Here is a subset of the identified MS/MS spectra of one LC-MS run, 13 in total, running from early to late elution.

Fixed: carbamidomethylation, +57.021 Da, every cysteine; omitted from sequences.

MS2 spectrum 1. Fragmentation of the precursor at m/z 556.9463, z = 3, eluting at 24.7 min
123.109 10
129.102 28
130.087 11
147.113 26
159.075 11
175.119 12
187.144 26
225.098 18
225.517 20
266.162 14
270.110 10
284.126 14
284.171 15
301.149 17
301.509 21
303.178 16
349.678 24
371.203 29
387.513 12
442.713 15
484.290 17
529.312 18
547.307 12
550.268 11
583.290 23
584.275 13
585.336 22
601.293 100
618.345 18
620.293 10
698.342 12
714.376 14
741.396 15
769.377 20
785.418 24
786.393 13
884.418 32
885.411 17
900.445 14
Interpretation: TLRDDPADAETLSHK
Confidence in the match: 0.99
Chemical formula: C69H113N21O27
Calculated monoisotopic mass: 1667.8115 Da
Explained intensity: 70%
Bonds covered: 10 of 14
Ions assigned:
129.102 y1-H2O
130.087 y1-NH3
147.113 y1
187.144 a2
225.098 internal SH
266.162 y2-H2O
284.126 internal DPA
284.171 y2
301.149 b5++
349.678 b6++
371.203 y3
442.713 b8++
484.290 y4
583.290 b5-H2O
584.275 b5-NH3
585.336 y5
601.293 b5
698.342 b6
714.376 y6
769.377 b7
785.418 y7
884.418 b8
900.445 y8

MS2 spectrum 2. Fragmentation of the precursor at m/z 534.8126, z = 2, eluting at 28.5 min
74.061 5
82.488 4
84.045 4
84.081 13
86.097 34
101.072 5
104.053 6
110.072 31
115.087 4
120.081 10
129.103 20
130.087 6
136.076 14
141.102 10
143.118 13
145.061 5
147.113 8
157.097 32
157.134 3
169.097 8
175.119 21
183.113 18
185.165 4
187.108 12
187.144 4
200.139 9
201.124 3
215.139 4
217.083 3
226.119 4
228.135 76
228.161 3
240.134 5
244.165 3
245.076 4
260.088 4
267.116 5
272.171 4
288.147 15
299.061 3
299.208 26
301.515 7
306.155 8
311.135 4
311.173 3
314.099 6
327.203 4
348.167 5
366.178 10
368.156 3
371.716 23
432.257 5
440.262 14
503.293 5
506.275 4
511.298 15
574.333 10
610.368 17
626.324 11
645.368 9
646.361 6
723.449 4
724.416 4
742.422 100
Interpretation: VGAVPAAATVGR
Confidence in the match: 0.99
Chemical formula: C46H81N15O14
Calculated monoisotopic mass: 1067.6087 Da
Explained intensity: 53%
Bonds covered: 8 of 11
Ions assigned:
74.061 imm. T
129.103 a2
141.102 internal PA-CO
157.097 b2
169.097 internal PA
175.119 y1
183.113 internal TV-H2O
200.139 a3
201.124 internal TV
228.135 b3
240.134 internal PAA
299.208 a4
311.173 internal PAAA
327.203 b4
371.716 y8++
432.257 y4
503.293 y5
574.333 y6
645.368 y7
724.416 y8-H2O
742.422 y8

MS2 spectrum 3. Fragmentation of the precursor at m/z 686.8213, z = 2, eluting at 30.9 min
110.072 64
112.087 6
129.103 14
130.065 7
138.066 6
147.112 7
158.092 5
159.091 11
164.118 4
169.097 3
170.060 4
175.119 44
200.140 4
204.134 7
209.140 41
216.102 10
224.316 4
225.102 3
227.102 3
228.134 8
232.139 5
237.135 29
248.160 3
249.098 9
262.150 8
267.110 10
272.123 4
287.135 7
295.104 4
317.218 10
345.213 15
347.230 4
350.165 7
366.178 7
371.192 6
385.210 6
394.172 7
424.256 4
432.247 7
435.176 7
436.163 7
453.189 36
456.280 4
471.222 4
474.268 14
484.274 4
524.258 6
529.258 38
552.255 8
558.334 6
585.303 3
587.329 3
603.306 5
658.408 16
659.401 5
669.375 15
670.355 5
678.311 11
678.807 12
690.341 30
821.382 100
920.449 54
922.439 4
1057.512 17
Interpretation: WEHVMSEAVER
Confidence in the match: 0.99
Chemical formula: C59H89N17O19S
Calculated monoisotopic mass: 1371.6241 Da
Explained intensity: 70%
Bonds covered: 7 of 10
Ions assigned:
110.072 imm. H
112.087 imm. R-NH3
158.092 y1-NH3
159.091 imm. W
175.119 y1
209.140 internal HV-CO
237.135 internal HV
249.098 internal EH-H2O
267.110 internal EH
287.135 y2-NH3
366.178 internal EHV
435.176 b3-H2O
453.189 b3
474.268 y4
524.258 a4
529.258 y9++
552.255 b4
585.303 y5-H2O
603.306 y5
678.311 prec-NH3++
678.807 prec-NH3++ isotope
690.341 y6
821.382 y7
920.449 y8
1057.512 y9

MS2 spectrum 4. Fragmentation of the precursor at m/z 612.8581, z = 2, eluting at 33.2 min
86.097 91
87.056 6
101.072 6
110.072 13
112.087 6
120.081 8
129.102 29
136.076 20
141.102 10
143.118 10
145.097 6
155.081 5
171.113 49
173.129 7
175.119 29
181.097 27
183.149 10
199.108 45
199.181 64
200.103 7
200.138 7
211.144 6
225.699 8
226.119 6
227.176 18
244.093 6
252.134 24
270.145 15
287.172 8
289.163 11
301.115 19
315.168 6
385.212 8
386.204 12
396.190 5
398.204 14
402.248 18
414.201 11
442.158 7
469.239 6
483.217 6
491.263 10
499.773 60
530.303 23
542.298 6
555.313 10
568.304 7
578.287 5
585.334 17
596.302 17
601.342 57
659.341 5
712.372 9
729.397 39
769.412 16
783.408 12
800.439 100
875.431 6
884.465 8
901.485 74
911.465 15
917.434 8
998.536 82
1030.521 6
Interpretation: LLPTAQAQLNR
Confidence in the match: 0.99
Chemical formula: C53H93N17O16
Calculated monoisotopic mass: 1223.6986 Da
Explained intensity: 73%
Bonds covered: 9 of 10
Ions assigned:
86.097 imm. L/I
87.056 imm. N
101.072 imm. Q
112.087 imm. R-NH3
171.113 internal PT-CO
175.119 y1
181.097 internal PT-H2O
183.149 internal LP-CO
199.108 internal PT
199.181 a2
200.103 internal AQ
211.144 internal LP
227.176 b2
252.134 internal PTA-H2O
270.145 internal PTA
289.163 y2
398.204 internal PTAQ
402.248 y3
469.239 internal PTAQA
491.263 y9-NH3++
499.773 y9++
530.303 y4
601.342 y5
712.372 y6-NH3
729.397 y6
783.408 y7-NH3
800.439 y7
884.465 y8-NH3
901.485 y8
998.536 y9

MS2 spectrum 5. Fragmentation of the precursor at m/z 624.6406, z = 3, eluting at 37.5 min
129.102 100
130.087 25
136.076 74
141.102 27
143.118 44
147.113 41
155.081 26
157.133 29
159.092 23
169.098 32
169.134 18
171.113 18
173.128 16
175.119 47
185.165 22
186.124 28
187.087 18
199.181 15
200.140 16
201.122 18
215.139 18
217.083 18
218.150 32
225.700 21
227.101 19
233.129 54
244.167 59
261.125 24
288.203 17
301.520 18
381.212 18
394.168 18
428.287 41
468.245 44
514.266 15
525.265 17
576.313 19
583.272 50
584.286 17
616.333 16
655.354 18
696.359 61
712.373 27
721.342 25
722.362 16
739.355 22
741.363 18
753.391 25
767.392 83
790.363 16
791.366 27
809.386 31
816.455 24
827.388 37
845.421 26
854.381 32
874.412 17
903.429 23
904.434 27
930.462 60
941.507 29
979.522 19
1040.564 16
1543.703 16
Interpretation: EDGKLTGSGPYALDSYAK
Confidence in the match: 0.99
Chemical formula: C82H126N20O30
Calculated monoisotopic mass: 1870.8949 Da
Explained intensity: 38%
Bonds covered: 9 of 17
Ions assigned:
129.102 y1-H2O
130.087 y1-NH3
136.076 imm. Y
147.113 y1
200.140 y2-H2O
201.122 y2-NH3
217.083 a2
218.150 y2
381.212 y3
468.245 y4
514.266 y9++
525.265 b5-H2O
583.272 y5
696.359 y6
767.392 y7
827.388 b9-H2O
930.462 y8

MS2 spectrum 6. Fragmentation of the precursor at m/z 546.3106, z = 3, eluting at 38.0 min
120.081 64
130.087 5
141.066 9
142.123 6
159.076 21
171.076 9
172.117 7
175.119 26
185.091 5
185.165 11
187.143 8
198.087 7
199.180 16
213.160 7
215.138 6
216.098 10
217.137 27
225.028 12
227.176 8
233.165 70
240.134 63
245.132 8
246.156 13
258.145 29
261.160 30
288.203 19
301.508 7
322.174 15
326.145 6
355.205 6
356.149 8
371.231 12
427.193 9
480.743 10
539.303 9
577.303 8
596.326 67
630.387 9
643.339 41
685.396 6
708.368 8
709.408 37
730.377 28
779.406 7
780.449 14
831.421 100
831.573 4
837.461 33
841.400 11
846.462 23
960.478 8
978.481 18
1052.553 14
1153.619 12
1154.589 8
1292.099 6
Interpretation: GTVLITGGTGALGGHVAR
Confidence in the match: 0.99
Chemical formula: C70H121N23O22
Calculated monoisotopic mass: 1635.9057 Da
Explained intensity: 38%
Bonds covered: 12 of 17
Ions assigned:
141.066 b2-H2O
159.076 b2
175.119 y1
198.087 internal TGG-H2O
216.098 internal TGG
240.134 b3-H2O
246.156 y2
258.145 b3
355.205 y7++
371.231 b4
539.303 y5
577.303 y13++
596.326 y6
709.408 y7
780.449 y8
837.461 y9
1052.553 y12
1153.619 y13

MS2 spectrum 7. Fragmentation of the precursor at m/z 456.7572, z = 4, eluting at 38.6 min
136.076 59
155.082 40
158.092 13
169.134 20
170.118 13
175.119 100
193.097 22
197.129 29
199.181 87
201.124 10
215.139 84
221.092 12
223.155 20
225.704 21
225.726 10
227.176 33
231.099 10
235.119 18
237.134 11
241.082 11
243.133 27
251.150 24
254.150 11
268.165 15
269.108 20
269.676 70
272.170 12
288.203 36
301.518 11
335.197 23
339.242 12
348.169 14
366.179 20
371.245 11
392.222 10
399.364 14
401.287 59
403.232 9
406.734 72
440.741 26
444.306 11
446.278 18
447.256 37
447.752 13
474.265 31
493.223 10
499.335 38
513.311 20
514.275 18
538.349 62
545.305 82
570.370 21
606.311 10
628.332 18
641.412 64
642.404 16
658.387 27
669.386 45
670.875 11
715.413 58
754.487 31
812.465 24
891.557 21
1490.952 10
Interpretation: LLEEGYEVHIAAPVRK
Confidence in the match: 0.90
Chemical formula: C83H134N22O24
Calculated monoisotopic mass: 1822.9941 Da
Explained intensity: 25%
Bonds covered: 7 of 15
Ions assigned:
136.076 imm. Y
199.181 a2
227.176 b2
268.165 internal APV
348.169 internal EVH-H2O
366.179 internal EVH
446.278 y8++
447.256 y12+++
499.335 y4
570.370 y5
641.412 y6
754.487 y7
891.557 y8
Probably co-isolated: VPGIAALDR, charge 2, m/z 456.27; its peaks: y1 175.119, b2 197.129, b3 254.150, y3 403.232, y4 474.265, y5 545.305, y6 658.387, y7 715.413, y8 812.465

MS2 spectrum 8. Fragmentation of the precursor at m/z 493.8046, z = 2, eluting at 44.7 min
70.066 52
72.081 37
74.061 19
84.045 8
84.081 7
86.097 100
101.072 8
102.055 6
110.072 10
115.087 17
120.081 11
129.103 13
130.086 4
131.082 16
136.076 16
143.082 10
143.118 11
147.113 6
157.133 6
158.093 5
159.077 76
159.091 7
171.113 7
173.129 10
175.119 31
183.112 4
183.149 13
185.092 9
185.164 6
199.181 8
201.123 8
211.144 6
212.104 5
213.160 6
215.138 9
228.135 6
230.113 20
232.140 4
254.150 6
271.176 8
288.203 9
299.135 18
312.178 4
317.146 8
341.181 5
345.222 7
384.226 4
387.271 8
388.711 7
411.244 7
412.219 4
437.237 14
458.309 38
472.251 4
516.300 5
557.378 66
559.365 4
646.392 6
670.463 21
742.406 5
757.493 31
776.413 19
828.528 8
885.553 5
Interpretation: TGASIVAVLR
Confidence in the match: 0.99
Chemical formula: C43H79N13O13
Calculated monoisotopic mass: 985.5920 Da
Explained intensity: 64%
Bonds covered: 9 of 9
Ions assigned:
72.081 imm. V
74.061 a1
86.097 imm. L/I
131.082 a2
143.118 internal VA-CO
158.093 y1-NH3
159.077 b2
171.113 internal VA
173.129 internal SI-CO
175.119 y1
183.112 internal SI-H2O
185.164 internal IV-CO
201.123 internal SI
212.104 b3-H2O
213.160 internal IV
230.113 b3
271.176 y2-NH3
288.203 y2
299.135 b4-H2O
317.146 b4
387.271 y3
412.219 b5-H2O
458.309 y4
557.378 y5
670.463 y6
757.493 y7
828.528 y8
885.553 y9

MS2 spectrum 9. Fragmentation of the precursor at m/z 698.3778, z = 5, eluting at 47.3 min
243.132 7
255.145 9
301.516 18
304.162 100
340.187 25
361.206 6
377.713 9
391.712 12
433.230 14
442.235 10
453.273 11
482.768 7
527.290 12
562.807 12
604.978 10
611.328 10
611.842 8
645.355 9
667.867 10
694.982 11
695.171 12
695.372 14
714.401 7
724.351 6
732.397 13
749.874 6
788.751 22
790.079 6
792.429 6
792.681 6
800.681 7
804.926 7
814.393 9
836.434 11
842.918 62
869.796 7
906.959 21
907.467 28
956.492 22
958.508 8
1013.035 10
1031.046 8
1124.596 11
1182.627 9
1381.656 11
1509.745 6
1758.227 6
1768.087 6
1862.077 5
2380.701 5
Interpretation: GSKGTLTHTVAAPIEIVKGEEGVLNVTRPNDER
Confidence in the match: 0.90
Chemical formula: C149H251N45O51
Calculated monoisotopic mass: 3486.8431 Da
Explained intensity: 72%
Bonds covered: 14 of 32
Ions assigned:
243.132 internal IE
255.145 b3-H2O
304.162 y2
340.187 internal PIE
391.712 b8++
433.230 b9-H2O++
442.235 b9++
453.273 internal PIEI
482.768 b10-H2O++
527.290 b11++
562.807 b12++
604.978 y16+++
611.328 b13++
645.355 b7
667.867 b14++
694.982 prec-NH3^5
732.397 b15++
749.874 y13++
788.751 y21+++
814.393 y14++
842.918 y15++
906.959 y16++
907.467 y16++ isotope
956.492 y17++
1013.035 y18++
1124.596 b12
1182.627 y21++

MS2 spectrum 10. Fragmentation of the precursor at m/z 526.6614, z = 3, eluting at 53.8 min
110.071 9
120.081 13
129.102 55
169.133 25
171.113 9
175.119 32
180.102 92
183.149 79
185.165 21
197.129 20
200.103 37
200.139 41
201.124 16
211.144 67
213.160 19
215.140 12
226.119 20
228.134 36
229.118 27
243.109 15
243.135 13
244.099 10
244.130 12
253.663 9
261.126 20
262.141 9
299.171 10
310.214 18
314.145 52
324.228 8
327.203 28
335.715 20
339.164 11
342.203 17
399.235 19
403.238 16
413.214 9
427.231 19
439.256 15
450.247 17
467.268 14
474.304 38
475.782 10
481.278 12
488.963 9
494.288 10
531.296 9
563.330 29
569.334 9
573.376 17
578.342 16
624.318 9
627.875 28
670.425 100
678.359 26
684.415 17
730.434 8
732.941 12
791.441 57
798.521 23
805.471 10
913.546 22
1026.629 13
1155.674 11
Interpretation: LPLVELDKPVSVLR
Confidence in the match: 0.99
Chemical formula: C73H128N18O20
Calculated monoisotopic mass: 1576.9552 Da
Explained intensity: 40%
Bonds covered: 11 of 13
Ions assigned:
175.119 y1
183.149 a2
211.144 b2
310.214 internal PLV
324.228 b3
327.203 y6-NH3++
335.715 y6++
342.203 internal LVE
439.256 internal PLVE
474.304 y4
488.963 y13+++
569.334 y10-H2O++
573.376 y5
578.342 y10++
627.875 y11++
670.425 y6
684.415 y12++
732.941 y13++
798.521 y7
913.546 y8
1026.629 y9
1155.674 y10

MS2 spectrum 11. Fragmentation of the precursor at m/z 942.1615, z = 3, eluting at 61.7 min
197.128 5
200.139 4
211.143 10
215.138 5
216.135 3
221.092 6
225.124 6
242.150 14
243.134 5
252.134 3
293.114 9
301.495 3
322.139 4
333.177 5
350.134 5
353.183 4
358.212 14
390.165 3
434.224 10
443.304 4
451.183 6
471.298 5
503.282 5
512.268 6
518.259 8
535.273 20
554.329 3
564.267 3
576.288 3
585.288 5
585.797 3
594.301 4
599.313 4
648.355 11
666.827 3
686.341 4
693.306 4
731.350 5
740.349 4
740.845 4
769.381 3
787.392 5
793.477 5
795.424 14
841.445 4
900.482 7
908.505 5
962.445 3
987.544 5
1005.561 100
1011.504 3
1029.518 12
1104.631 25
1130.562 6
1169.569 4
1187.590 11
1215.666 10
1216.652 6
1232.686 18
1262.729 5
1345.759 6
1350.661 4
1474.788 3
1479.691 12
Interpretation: STGGSKPATLETGYEIQVPLFITTGEK
Confidence in the match: 0.99
Chemical formula: C126H202N30O43
Calculated monoisotopic mass: 2823.4542 Da
Explained intensity: 87%
Bonds covered: 19 of 26
Ions assigned:
197.128 internal VP
211.143 internal PL
215.138 internal TL
216.135 internal SK
221.092 internal GY
225.124 internal LE-H2O
242.150 internal IQ
243.134 internal LE
293.114 internal YE
322.139 internal TGY
333.177 y3
350.134 internal GYE
358.212 internal PLF
390.165 b5
434.224 y4
451.183 internal ETGY
471.298 internal PLFI
503.282 y9++
512.268 internal PATLE
518.259 b6
535.273 y5
585.288 b13-H2O++
594.301 b13++
648.355 y6
666.827 b14-H2O++
686.341 b8
731.350 b15-H2O++
740.349 b15++
740.845 b15++ isotope
769.381 b9-H2O
787.392 b9
795.424 y7
900.482 b10
908.505 y8
987.544 y9-H2O
1005.561 y9
1011.504 b11-H2O
1029.518 b11
1104.631 y10
1130.562 b12
1169.569 b13-H2O
1187.590 b13
1215.666 y11-NH3
1232.686 y11
1345.759 y12
1350.661 b14
1479.691 b15

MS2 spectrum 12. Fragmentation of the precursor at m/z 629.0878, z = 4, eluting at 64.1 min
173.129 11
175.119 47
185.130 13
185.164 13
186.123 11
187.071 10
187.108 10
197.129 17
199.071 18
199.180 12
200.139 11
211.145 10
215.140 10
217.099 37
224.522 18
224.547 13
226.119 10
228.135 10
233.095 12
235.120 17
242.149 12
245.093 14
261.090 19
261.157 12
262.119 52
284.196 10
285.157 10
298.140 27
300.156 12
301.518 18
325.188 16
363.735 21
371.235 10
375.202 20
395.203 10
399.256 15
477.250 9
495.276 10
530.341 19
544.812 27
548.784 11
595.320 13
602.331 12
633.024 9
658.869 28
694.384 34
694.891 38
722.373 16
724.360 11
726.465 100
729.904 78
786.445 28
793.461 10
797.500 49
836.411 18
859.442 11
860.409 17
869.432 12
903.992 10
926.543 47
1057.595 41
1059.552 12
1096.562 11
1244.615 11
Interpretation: FNLFPHMTALANVMEAPVQVKR
Confidence in the match: 0.90
Chemical formula: C114H181N31O29S2
Calculated monoisotopic mass: 2512.3083 Da
Explained intensity: 34%
Bonds covered: 7 of 21
Ions assigned:
175.119 y1
245.093 b2-NH3
262.119 b2
285.157 internal ANV
298.140 internal EAP
325.188 internal PVQ
363.735 y6++
375.202 b3
399.256 y7++
530.341 y4
726.465 y6
797.500 y7
926.543 y8

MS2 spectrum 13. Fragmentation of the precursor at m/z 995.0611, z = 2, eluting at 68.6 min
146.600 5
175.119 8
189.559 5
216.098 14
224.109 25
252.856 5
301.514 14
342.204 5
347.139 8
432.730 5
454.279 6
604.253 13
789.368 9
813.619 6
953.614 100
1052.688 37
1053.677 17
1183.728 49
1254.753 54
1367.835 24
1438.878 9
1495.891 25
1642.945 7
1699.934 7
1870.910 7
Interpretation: NTMFGALAMVPLSGVVLLR
Confidence in the match: 0.99
Chemical formula: C90H153N23O23S2
Calculated monoisotopic mass: 1988.0951 Da
Explained intensity: 77%
Bonds covered: 10 of 18
Ions assigned:
175.119 y1
216.098 b2
347.139 b3
604.253 b6-H2O
789.368 b8-NH3
953.614 y9
1052.688 y10
1183.728 y11
1254.753 y12
1367.835 y13
1438.878 y14
1495.891 y15
1642.945 y16

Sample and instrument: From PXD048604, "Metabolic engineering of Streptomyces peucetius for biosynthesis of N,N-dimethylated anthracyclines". The specimen is from Streptomyces peucetius subsp. caesius. Biomass lysed in SDS buffer, chloroform-methanol precipitation, RapiGest, DTT/iodoacetamide, trypsin digestion, StageTip C18 desalting; nanoLC (HSS T3 C18) on Q Exactive HF, positive DDA, MaxQuant LFQ. Digestion was done with trypsin. Acquisition: HCD on Q Exactive HF.